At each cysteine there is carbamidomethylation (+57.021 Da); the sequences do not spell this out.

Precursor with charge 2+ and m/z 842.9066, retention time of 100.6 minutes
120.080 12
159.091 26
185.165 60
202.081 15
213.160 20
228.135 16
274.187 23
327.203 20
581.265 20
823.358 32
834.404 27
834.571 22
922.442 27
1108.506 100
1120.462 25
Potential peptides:
  VLNSYWVNQDATM[+15.9949]K, highly likely, 90%
Modified residues: oxidation on M13
Cleavages seen: 6 of 13
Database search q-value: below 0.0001
Observed mass: 1683.799 Da
Order taken from the database: V1-L2, S4-Y5, N8-Q9, D10-K14
Annotated peaks:
- 581.27: y5
- 823.36: y7 +NQ
- 922.44: y8 +V
- 1108.51: y9 +W
- 213.16: b2 +VL
- 327.20: b3 +N
- 185.17: a2
- 834.40: precursor-17(2+)
- 202.08: int. NS
- 228.14: int. LN
- 159.09: imm W

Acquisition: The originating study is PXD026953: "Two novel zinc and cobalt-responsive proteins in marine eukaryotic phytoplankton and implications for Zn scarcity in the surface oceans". The sample: organism: Thalassiosira pseudonana; strain: CCMP1335; material: whole cells; treatment: zinc added (no cobalt); time: log phase; medium: EDTA-buffered trace metal seawater medium. For digestion, trypsin was used. The instrument in this experiment was Q Exactive.